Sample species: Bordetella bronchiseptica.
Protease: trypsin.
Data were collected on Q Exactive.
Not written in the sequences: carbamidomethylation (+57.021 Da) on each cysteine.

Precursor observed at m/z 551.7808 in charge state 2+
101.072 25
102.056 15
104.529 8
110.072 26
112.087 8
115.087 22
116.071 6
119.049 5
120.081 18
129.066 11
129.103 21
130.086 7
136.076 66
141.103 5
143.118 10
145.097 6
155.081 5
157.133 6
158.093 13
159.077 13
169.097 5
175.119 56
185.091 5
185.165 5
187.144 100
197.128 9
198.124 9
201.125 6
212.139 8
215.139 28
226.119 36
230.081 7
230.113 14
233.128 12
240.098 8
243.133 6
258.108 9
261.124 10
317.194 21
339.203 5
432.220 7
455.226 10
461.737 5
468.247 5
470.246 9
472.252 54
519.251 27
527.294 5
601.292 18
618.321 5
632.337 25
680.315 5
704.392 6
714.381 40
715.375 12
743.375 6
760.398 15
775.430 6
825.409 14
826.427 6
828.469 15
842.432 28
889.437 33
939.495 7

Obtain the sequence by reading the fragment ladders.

The neutral mass calculated from the precursor m/z 551.7808 and charge 2+ is 1101.547 Da.

The y series goes from the C-terminus, and its starting value is water plus a proton (19.018):
y1 175.119: +156.101 = R
y ion 472.252: +297.133 = unidentified residues
y ion 601.292: +129.040 = E
y ion 714.381: +113.089 = L/I
y ion 842.432: +128.051 = Q
y ion 939.495: +97.063 = P
What is left from the last y ion to MH+: 163.06 = Y

These steps get as far as YPQLE<gap 297.133>R, leaving the gaps open. L is written for L/I.

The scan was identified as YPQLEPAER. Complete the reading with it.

- PAE: calculated 297.132, observed 297.133
Its calculated mass is 1101.545 Da, and the precursor gives 1101.547.

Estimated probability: 99%
Peaks accounted for: 101.072 is imm(Q), 102.056 is imm(E), 112.087 is imm(R-NH3), 136.076 is imm(Y), 158.093 is y1-NH3, 175.119 is y1, 233.128 is a2, 261.124 is b2, 339.203 is PQL internal, 455.226 is y4-NH3, 461.737 is y8-NH3++, 468.247 is PQLE internal, 470.246 is y8++, 472.252 is y4, 601.292 is y5, 714.381 is y6, 825.409 is y7-NH3, 842.432 is y7, 939.495 is y8
Likely also present: TLEQLSDAAR [z=2] - 215.139 is b2, 317.194 is y3, 432.220 is y4, 519.251 is y5, 632.337 is y6, 760.398 is y7, 889.437 is y8